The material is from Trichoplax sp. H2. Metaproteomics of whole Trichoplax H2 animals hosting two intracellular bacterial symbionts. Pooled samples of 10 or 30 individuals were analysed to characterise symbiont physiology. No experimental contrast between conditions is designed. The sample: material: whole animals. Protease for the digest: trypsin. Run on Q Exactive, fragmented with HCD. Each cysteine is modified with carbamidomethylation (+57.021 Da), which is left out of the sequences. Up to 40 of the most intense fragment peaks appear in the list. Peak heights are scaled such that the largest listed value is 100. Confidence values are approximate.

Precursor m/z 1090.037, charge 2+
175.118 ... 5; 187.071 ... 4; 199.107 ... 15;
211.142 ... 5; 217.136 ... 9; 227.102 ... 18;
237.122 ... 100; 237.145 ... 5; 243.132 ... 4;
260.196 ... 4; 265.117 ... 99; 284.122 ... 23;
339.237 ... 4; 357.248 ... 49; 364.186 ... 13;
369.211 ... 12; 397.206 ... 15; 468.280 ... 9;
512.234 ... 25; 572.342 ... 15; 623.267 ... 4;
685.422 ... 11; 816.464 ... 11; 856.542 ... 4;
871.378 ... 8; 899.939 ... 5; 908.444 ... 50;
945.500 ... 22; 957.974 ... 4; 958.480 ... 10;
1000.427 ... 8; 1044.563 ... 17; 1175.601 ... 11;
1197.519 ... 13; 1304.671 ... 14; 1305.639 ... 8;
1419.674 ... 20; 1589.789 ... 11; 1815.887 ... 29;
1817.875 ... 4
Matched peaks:
260.20	y(2) +LK
357.25	y(3) +P
572.34	y(5) +SQ
685.42	y(6) +L
816.46	y(7) +M
945.50	y(8) +E
1044.56	y(9) +V
1175.60	y(10) +M
1304.67	y(11) +E
1419.67	y(12) +D
1589.79	y(14) +GL
1815.89	y(16) +PE
908.44	y(16)²⁺
957.97	y(17)²⁺ +V
265.12	b(2) +TY
364.19	b(3) +V
339.24	y(3)-H2O
468.28	y(4)-NH3
899.94	y(16)-NH3²⁺
237.12	a(2)
187.07	int(EG)
199.11	int(PE-CO)
211.14	int(PL)
227.10	int(PE)
284.12	int(PEG)
397.21	int(PEGL)
512.23	int(PEGLD)
Best candidate: TYVPEGLDEMVEMLSQPLK
Conf.: 0.99
Mods: none
Elemental formula: C96H155N21O32S2
Calculated mass: 2178.0588 Da
Intensity explained: 87%
Bonds covered: 13 of 18
Observed mass: 2178.059 Da